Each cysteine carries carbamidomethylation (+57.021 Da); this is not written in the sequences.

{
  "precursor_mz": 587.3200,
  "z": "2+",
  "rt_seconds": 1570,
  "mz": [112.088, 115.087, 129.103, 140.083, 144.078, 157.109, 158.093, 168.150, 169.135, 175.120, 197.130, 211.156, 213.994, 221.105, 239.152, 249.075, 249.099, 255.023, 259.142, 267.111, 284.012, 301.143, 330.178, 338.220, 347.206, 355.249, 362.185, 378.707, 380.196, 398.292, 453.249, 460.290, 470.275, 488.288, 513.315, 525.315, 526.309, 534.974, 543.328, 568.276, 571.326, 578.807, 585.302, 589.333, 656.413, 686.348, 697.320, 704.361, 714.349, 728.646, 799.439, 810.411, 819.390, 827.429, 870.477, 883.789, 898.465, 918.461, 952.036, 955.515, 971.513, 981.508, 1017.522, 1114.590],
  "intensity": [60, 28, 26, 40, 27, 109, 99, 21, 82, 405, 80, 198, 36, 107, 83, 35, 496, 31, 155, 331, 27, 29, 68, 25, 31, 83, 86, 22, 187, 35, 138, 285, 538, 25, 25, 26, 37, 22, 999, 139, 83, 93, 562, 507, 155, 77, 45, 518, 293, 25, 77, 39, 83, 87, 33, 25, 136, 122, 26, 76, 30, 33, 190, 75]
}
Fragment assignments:
R-17 immonium	112.088
y1-18	157.109
y1-17	158.093
y1	175.120
b2-17	239.152
y2-17	259.142
y3-17	330.178
b3-17	338.220
y3	347.206
b3	355.249
b4-17	453.249
y4	460.290
b4	470.275
b5-17	568.276
y5-18	571.326
parent-17^2	578.807
b5	585.302
y5	589.333
y6-18	686.348
b6-17	697.320
y6	704.361
b6	714.349
a7	799.439
b7-17	810.411
y7	819.390
b7	827.429
a8	870.477
b8	898.465
y8	918.461
b9-18	981.508
y9	1017.522
Top candidate: RVVDDELATR (confident, 99%)
Chemical formula: C48H84N16O18
Calculated monoisotopic mass: 1172.6149 Da
Precursor mass error: +8.9 ppm
Intensity explained: 60%
Backbone bonds with an ion: 9 of 9
Order not fixed by the main ion series: none

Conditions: The sample was obtained from Homo sapiens. Fragmented using HCD.